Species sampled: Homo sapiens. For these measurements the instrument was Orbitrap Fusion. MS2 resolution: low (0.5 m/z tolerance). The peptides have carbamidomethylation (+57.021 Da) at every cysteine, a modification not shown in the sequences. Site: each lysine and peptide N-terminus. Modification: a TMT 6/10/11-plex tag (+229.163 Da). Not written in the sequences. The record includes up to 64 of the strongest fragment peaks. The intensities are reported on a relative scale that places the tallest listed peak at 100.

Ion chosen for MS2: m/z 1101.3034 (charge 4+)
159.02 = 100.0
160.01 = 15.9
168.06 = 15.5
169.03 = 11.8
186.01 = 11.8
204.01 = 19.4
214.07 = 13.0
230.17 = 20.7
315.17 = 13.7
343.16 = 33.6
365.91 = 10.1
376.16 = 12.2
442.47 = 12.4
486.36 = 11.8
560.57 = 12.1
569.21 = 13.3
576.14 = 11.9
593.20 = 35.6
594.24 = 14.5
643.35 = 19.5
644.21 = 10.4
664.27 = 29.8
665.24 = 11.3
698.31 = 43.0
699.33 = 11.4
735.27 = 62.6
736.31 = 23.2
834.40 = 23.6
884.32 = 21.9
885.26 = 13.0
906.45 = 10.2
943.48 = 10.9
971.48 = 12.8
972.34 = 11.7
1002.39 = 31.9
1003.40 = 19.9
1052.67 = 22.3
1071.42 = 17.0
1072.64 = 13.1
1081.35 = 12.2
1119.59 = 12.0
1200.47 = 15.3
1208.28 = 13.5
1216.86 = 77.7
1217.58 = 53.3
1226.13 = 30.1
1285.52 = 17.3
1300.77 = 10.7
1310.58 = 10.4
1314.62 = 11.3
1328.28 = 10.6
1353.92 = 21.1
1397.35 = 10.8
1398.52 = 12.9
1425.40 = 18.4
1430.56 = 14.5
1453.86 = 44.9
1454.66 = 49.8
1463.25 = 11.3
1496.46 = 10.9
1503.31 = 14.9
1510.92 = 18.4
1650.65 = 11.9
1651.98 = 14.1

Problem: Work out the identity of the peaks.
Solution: [(593.20, "y5"), (664.27, "y6"), (735.27, "y7"), (834.40, "y8"), (1002.39, "y10"), (1650.65, "y16"), (1217.58, "y23++"), (1353.92, "y37+++"), (343.16, "b1"), (569.21, "b3"), (698.31, "b4"), (884.32, "b5"), (971.48, "b6"), (486.36, "b6++"), (1285.52, "b8"), (643.35, "b8++"), (1398.52, "b9"), (1328.28, "b21++"), (1496.46, "b25++"), (576.14, "y5-NH3"), (1071.42, "y11-H3PO4"), (1200.47, "y12-H3PO4"), (1453.86, "y29-H3PO4++"), (1651.98, "b28-H3PO4++"), (315.17, "a1"), (1425.40, "b23++ or y28-H3PO4++"), (159.02, "W immonium"), (594.24, "y5 isotope"), (665.24, "y6 isotope"), (699.33, "b4 isotope"), (736.31, "y7 isotope"), (885.26, "b5 isotope"), (1003.40, "y10 isotope")]

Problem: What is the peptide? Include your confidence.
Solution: LPEEWSQWLGGSSWPGYVRPLPPAAIES(ph)PAVAAPAYSR
Confidence: 90%
Lower-ranked matches: n/a